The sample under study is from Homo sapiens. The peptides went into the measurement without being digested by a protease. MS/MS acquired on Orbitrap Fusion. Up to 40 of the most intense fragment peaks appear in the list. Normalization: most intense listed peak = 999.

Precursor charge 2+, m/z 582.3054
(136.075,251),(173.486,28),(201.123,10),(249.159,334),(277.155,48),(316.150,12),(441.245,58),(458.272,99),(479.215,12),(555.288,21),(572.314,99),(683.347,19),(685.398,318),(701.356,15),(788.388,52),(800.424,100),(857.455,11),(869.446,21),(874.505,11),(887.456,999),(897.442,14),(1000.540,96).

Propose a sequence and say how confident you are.
1. YISDINPRSV 99%

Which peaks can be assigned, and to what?
y4 458.272, y5 572.314, y6 685.398, y7 800.424, y8 887.456, y9 1000.540, b2 277.155, b4 479.215, y4-NH3 441.245, y5-NH3 555.288, y8-H2O 869.446, a2 249.159, int(IS) 201.123, int(ISD) 316.150, immonium Y 136.075

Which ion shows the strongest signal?
For m/z 887.456, the assignment is y8: the last 8 residues (SDINPRSV), charge 1+.